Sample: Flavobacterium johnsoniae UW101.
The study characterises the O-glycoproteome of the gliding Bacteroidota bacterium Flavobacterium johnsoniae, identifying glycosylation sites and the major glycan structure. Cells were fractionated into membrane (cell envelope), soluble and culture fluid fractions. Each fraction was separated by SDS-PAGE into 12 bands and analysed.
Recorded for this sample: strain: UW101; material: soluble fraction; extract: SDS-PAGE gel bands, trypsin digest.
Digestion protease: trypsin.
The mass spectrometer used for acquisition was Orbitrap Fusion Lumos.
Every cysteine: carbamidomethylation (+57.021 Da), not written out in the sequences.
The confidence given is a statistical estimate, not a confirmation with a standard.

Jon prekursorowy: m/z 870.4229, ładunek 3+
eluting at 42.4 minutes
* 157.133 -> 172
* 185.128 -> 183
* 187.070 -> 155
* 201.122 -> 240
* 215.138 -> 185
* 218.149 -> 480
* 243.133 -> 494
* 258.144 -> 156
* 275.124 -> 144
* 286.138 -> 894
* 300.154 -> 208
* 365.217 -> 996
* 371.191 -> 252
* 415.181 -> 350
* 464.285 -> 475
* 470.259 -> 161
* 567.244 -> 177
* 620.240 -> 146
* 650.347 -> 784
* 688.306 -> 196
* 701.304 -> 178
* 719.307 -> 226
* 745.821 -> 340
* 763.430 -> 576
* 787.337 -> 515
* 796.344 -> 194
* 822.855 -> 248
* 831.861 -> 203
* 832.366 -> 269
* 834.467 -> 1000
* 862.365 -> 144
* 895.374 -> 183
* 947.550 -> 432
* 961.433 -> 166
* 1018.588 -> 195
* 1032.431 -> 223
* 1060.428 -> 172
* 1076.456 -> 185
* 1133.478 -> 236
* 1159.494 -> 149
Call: GDLEVDEHHTIEDTAIALGEVFAK
Probability correct: 99%
Modifications: none; Error: -7.2 ppm; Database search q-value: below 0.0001; Protein's organism: Flavobacterium johnsoniae; Neutral mass: 2608.247 Da; Order not fixed by the main ion series: G1-L3, V5-H8, I11-E12, G19-E20, A23-K24
Labelled peaks: y2 = 218.149, y3 = 365.217, y4 = 464.285, y6 = 650.347, y7 = 763.430, y8 = 834.467, y9 = 947.550, y10 = 1018.588, b3 = 286.138, b4 = 415.181, b8 = 895.374, b9 = 1032.431, b10 = 1133.478, b10++ = 567.244, b12++ = 688.306, b13++ = 745.821, b14++ = 796.344, b15++ = 831.861, y2-NH3 = 201.122, b14-H2O++ = 787.337, b15-H2O++ = 822.855, a3 = 258.144, AI-CO internal = 157.133, AI internal = 185.128, GE internal = 187.070, TI internal = 215.138, LE internal = 243.133, HH internal = 275.124, LGE internal = 300.154, ALGE internal = 371.191, b15++ 13C = 832.366